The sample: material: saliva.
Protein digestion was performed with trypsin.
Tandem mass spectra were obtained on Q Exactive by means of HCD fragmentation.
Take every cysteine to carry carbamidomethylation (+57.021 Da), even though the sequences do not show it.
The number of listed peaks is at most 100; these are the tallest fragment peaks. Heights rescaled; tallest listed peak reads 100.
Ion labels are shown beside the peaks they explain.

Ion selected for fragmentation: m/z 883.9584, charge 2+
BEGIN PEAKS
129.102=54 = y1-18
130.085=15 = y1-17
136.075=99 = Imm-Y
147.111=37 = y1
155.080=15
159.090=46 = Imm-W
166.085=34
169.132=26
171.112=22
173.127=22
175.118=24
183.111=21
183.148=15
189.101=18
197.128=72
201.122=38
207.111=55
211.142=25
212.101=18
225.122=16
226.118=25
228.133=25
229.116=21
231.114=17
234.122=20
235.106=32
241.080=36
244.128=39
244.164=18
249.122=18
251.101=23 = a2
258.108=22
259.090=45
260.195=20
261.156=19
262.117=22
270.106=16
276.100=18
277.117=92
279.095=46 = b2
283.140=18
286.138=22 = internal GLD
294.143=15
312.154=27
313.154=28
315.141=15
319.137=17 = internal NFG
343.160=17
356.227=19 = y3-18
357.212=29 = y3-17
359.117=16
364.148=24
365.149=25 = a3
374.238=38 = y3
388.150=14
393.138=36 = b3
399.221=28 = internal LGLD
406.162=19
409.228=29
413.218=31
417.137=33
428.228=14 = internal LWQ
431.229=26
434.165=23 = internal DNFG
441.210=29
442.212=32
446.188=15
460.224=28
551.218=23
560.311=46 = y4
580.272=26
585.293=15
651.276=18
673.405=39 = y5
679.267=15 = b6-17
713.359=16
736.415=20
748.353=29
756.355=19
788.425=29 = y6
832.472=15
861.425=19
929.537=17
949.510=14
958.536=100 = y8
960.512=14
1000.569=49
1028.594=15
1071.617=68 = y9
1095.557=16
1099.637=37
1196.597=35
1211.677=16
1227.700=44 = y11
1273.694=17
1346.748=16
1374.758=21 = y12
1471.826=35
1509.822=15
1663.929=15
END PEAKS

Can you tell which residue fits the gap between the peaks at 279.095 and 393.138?
Taking the difference yields 114.043, in agreement with asparagine (N), residue mass 114.043.

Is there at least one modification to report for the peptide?
No.

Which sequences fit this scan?
YDNFGVLGLDLWQVK, 0.99